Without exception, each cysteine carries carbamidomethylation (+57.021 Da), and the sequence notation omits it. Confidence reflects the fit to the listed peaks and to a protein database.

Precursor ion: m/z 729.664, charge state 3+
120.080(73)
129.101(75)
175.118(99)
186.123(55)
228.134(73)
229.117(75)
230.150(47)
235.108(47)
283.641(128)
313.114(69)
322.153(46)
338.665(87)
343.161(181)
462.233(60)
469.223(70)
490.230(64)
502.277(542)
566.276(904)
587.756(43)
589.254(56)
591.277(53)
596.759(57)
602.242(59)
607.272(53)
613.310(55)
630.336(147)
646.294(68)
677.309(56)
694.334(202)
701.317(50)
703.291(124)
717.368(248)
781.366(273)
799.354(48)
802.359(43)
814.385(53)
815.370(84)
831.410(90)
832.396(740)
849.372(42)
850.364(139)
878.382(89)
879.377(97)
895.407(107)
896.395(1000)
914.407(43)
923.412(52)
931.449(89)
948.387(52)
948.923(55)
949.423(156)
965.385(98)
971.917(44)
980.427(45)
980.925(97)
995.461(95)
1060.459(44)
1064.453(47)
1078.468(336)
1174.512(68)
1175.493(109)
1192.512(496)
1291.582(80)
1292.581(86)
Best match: no reliable match
Precursor neutral mass: 2185.970 Da

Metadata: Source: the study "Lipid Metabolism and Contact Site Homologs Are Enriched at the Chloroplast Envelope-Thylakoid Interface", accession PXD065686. The biological material was derived from Lathyrus oleraceus. Peptides were produced with trypsin as the protease. What were the spectra measured on? Orbitrap Eclipse.